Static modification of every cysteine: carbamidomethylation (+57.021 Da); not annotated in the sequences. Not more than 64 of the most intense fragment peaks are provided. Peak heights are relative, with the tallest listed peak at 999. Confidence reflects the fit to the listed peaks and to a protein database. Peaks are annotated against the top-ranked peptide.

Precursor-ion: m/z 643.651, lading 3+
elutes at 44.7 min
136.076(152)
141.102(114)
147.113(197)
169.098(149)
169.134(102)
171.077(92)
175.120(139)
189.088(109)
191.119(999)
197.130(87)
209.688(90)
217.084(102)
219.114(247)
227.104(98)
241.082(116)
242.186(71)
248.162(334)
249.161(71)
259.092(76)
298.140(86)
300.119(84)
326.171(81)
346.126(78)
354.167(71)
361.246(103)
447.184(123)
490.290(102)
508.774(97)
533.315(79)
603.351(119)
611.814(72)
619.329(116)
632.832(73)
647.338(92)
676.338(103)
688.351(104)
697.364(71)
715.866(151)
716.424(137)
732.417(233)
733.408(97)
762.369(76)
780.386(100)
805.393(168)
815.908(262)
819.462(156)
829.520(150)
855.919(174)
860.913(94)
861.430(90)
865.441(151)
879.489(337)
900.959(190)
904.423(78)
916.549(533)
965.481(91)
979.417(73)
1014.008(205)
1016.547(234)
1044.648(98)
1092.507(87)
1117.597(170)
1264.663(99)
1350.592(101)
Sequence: unidentified

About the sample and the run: Digested with trypsin. Spectra were recorded on Q Exactive HF using HCD fragmentation.